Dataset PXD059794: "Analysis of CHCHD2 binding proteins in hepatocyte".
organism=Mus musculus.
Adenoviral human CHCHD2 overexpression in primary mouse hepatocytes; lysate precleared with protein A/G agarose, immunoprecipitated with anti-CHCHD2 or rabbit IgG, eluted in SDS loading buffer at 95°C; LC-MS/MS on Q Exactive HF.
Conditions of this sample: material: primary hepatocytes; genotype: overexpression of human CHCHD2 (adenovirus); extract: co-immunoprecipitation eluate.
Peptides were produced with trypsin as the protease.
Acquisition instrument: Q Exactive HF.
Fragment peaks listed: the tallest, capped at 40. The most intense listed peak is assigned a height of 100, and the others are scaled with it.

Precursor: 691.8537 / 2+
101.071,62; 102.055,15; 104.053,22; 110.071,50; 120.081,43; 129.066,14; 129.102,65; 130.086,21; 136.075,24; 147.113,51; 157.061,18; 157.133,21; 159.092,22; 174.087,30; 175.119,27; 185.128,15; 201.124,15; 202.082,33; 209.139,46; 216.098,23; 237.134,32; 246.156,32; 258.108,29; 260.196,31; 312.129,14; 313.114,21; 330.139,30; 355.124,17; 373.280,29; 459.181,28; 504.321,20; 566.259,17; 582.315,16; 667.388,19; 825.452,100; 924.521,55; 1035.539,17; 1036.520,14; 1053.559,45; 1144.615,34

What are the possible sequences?
NSQEVGTYMLLK
Posterior probability: 0.99
Other candidates: none in contention

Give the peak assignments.
y7 825.452, y1-H2O 129.102, imm Q 101.071, y8 924.521, y1 147.113, y9 1053.559, b2 202.082, y2 260.196, b3 330.139, a2 174.087, y3 373.280, int QE 258.108, b4 459.181, imm Y 136.075, int SQ 216.098, imm M 104.053, y1-NH3 130.086, b3-NH3 313.114, y4 504.321, y5 667.388, y10-H2O++ 582.315, imm E 102.055, b3-H2O 312.129

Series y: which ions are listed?
y1, y2, y3, y4, y5, y7, y8 and y9.

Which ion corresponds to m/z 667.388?
m/z 667.388 is labelled y5, which refers to the last 5 residues (YMLLK), charge 1+.

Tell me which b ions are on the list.
b2, b3 and b4.

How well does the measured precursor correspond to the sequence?
Error +1.2 ppm vs. calculated m/z 691.8529.